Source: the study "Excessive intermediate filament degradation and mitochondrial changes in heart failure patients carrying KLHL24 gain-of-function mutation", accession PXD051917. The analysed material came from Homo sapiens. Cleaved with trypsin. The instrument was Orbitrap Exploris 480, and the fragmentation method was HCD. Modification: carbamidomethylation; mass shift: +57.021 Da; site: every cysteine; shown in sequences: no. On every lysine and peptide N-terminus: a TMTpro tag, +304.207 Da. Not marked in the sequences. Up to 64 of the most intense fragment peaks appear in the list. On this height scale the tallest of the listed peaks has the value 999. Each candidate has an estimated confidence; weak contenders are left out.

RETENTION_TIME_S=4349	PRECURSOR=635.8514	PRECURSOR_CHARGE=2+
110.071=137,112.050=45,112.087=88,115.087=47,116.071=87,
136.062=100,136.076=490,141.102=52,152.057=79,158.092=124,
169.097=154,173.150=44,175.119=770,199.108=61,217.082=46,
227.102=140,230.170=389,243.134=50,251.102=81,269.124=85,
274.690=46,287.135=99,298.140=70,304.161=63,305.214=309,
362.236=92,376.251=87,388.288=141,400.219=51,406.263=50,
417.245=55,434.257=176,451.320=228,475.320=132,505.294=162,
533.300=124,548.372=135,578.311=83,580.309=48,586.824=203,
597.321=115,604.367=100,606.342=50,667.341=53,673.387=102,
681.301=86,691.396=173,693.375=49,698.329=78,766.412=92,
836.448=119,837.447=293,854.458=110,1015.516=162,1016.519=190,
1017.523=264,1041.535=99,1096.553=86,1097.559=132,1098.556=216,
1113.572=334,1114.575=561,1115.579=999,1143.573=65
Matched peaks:
y1+ 175.119
immonium Y 136.076
cleaved tag 305.214
y7+ 837.447
b1+ 434.257
b4+ 691.396
b2+ 505.294
y1-NH3+ 158.092
b5-H2O+ 836.448
b5+ 854.458
b4-H2O+ 673.387
b3+ 604.367
y2-NH3+ 287.135
y6+ 766.412
immonium R-NH3 112.087
y2+ 304.161
y3+ 417.245
y5+ 667.341
y3-NH3+ 400.219
a1+ 406.263
y4+ 580.309
Ranked matches:
1. EAVSYIER [99%]
Modified residues: only the fixed ones
Chemical formula: C50[13C]7H92N12[15N]2O18
Calculated monoisotopic mass: 1269.6890 Da
Precursor error: -0.6 ppm
From protein: Arylsulfatase D (ARSD, P51689)
Residues: 281-288